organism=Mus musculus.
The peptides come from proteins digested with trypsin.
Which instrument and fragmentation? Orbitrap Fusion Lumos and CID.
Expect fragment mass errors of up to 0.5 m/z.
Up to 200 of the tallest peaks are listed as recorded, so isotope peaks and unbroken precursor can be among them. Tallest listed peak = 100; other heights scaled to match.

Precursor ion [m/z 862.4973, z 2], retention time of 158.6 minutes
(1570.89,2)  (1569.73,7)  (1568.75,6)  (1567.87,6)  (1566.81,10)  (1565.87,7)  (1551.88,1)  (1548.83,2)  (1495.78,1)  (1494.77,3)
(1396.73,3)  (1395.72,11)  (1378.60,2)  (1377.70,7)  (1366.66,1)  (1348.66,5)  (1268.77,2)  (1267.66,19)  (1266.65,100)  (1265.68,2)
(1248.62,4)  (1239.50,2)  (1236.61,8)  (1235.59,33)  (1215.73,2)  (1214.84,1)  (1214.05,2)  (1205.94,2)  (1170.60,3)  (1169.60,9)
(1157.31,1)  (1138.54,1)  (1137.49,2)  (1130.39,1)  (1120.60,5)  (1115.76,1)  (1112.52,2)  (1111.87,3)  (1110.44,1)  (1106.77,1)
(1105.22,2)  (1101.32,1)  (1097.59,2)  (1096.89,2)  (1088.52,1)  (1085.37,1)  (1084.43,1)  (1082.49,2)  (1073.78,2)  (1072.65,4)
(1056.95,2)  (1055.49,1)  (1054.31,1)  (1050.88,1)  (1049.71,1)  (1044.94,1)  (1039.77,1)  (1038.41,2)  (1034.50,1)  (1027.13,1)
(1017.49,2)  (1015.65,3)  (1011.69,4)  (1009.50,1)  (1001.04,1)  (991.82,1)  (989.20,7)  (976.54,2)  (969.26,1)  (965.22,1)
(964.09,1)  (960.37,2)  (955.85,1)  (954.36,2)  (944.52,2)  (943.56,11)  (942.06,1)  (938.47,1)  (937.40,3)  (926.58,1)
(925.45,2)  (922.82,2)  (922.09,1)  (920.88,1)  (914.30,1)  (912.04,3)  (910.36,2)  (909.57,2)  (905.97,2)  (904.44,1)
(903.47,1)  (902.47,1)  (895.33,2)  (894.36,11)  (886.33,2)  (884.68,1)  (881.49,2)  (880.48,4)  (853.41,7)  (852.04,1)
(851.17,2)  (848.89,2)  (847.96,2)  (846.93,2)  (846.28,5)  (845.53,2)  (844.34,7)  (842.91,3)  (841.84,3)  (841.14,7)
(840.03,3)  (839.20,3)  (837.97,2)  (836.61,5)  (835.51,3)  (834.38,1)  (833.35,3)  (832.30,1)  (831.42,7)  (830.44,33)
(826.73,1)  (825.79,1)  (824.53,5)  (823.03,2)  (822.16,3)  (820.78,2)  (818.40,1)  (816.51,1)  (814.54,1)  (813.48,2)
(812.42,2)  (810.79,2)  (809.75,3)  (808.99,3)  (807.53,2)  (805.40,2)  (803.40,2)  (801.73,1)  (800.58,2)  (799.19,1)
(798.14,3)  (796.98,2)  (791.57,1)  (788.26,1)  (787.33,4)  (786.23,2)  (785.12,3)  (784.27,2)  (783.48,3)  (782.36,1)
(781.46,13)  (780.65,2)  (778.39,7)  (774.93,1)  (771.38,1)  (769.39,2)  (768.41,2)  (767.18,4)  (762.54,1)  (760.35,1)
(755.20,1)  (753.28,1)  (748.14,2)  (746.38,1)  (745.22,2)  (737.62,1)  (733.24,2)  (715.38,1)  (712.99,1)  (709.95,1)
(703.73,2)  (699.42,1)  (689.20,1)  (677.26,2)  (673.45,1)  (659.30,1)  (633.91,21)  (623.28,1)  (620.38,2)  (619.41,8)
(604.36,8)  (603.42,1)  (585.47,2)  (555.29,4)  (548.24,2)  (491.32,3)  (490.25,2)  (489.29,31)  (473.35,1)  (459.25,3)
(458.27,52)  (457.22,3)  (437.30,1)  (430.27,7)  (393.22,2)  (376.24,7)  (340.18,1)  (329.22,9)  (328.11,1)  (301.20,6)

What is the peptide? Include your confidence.
(+229.16)-VEPPELPEDLK(+229.16) (confident, 99%)

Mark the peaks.
mz,ion
376.24,y1 +K(+229.16)
489.29,y2 +L
604.36,y3 +D
830.44,y5 +PE
943.56,y6 +L
1072.65,y7 +E
1169.60,y8 +P
1266.65,y9 +P
633.91,y9²⁺
1395.72,y10 +E
329.22,b1 +(+229.16)-V
458.27,b2 +E
555.29,b3 +P
781.46,b5 +PE
894.36,b6 +L
1120.60,b8 +PE
1235.59,b9 +D
1348.66,b10 +L
812.42,y5-H2O
1248.62,y9-H2O
1377.70,y10-H2O
301.20,a1
430.27,a2
459.25,b2 isotope
490.25,y2 isotope
782.36,b5 isotope
831.42,y5 isotope
895.33,b6 isotope
944.52,y6 isotope
1073.78,y7 isotope
1170.60,y8 isotope
1236.61,b9 isotope
1267.66,y9 isotope
1396.73,y10 isotope